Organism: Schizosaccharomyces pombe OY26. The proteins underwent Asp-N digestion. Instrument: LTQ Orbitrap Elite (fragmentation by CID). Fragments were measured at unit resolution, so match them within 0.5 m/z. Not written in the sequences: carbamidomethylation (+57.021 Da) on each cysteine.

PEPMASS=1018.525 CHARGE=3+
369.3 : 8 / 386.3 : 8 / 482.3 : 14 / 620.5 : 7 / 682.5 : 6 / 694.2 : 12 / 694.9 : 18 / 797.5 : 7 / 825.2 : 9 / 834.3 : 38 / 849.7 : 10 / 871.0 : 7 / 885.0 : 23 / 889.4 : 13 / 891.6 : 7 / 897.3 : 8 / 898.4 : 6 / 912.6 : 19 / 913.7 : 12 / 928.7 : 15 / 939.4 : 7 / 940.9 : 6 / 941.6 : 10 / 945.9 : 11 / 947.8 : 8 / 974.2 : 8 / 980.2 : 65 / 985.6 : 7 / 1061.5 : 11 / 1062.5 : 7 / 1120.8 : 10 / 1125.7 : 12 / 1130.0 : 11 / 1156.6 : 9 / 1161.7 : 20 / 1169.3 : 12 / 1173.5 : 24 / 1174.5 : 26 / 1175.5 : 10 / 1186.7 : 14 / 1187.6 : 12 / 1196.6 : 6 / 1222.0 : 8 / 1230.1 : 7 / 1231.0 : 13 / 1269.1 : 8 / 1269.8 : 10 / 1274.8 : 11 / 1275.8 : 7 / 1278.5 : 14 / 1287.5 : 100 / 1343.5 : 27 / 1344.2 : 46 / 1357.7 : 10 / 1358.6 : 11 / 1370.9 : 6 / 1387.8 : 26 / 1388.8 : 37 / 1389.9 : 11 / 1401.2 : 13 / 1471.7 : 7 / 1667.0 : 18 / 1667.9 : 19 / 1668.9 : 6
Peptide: DAQAIKEASFVNIPVIALCDTDSILNHV
Reliability: 99%
PTMs: only the fixed ones | Calculated monoisotopic mass: 3052.5539 Da | Intensity explained: 32% | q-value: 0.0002 | Measured neutral mass: 3052.553 Da | Residues whose order the peaks leave open: D1-A4, K6-F10, P14-I16, A17-L18, C19-T21, N26-V28
Annotated peaks:
| m/z | ion |
|---|---|
| 369.3 | y3 |
| 482.3 | y4 |
| 682.5 | y6 |
| 797.5 | y7 |
| 1173.5 | y10 |
| 1357.7 | y12 |
| 1667.0 | y15 |
| 834.3 | y15²⁺ |
| 947.8 | y17²⁺ |
| 1278.5 | y23²⁺ |
| 386.3 | b4 |
| 1061.5 | b10 |
| 1274.8 | b12 |
| 1387.8 | b13 |
| 940.9 | b18²⁺ |
| 1186.7 | b22²⁺ |
| 1230.1 | b23²⁺ |
| 1343.5 | b25²⁺ |
| 1156.6 | y10-NH3 |
| 825.2 | y15-H2O²⁺ |
| 1062.5 | b10+i |
| 1275.8 | b12+i |
| 1667.9 | y15+i |